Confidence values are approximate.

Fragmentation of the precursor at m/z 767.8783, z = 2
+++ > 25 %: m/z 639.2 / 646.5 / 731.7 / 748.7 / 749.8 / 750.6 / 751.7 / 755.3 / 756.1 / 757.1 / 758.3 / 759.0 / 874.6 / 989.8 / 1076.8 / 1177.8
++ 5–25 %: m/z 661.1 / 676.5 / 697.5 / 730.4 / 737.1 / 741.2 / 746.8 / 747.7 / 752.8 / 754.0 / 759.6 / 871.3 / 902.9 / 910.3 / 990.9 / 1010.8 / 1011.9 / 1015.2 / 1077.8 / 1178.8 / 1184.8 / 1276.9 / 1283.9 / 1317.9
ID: EEVTSDDIAEIVSK [99%]
Modified residues: none
Chemical formula: C64H107N15O28
Error: +0.7 ppm
Measured neutral mass: 1533.742 Da
Stretches of unproven order: A9-K14
Peak annotations: {"1076.8": "y(10)", "759.0": "p-H2O++", "1177.8": "y(11)", "646.5": "y(6)", "874.6": "y(8)", "989.8": "y(9)", "639.2": "y(12)++", "759.6": "y(7)", "1178.8": "y(11) M+1", "990.9": "y(9) M+1", "1077.8": "y(10) M+1", "1276.9": "y(12)"}

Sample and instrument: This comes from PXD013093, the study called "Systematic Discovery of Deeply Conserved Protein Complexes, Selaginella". Source organism: Selaginella moellendorffii. The digest was prepared with trypsin. Spectra from Orbitrap Fusion Lumos. Fragment masses are of low resolution, good to about 0.5 m/z.